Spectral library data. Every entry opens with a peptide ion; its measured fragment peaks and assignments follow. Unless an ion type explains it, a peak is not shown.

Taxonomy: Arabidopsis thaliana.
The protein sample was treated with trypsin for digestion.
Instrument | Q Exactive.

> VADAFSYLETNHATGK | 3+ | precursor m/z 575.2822
#1 334.141 | 134 [int DAF]
#2 376.217 | 121 [y4]
#3 485.756 | 116 [y9^2]
#4 513.282 | 189 [y5]
#5 567.287 | 96 [y10^2]
#6 610.797 | 241 [y11^2]
#7 627.324 | 112 [y6]
#8 675.330 | 40 [y12-H2O^2]
#9 684.334 | 169 [y12^2]
#10 710.341 | 78 [b13^2]
#11 728.370 | 448 [y7]
#12 768.865 | 49 [y14-NH3^2]
#13 777.373 | 140 [y14^2]
#14 812.890 | 93 [y15^2]
#15 839.397 | 215 [y8-H2O]
#16 857.413 | 861 [y8]
#17 952.485 | 147 [y9-H2O]
#18 970.499 | 1000 [y9]
#19 1115.536 | 150 [y10-H2O]
#20 1133.558 | 673 [y10]
#21 1202.584 | 197 [y11-H2O]
#22 1220.593 | 923 [y11]
ID confidence: firm

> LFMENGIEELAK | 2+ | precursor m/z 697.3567
#1 589.320 | 204 [y5]
#2 702.403 | 46 [y6]
#3 759.425 | 252 [y7]
#4 873.473 | 429 [y8]
#5 1002.512 | 590 [y9]
#6 1115.547 | 121 [y10-H2O]
#7 1133.552 | 1000 [y10]
#8 1280.613 | 238 [y11]
ID confidence: firm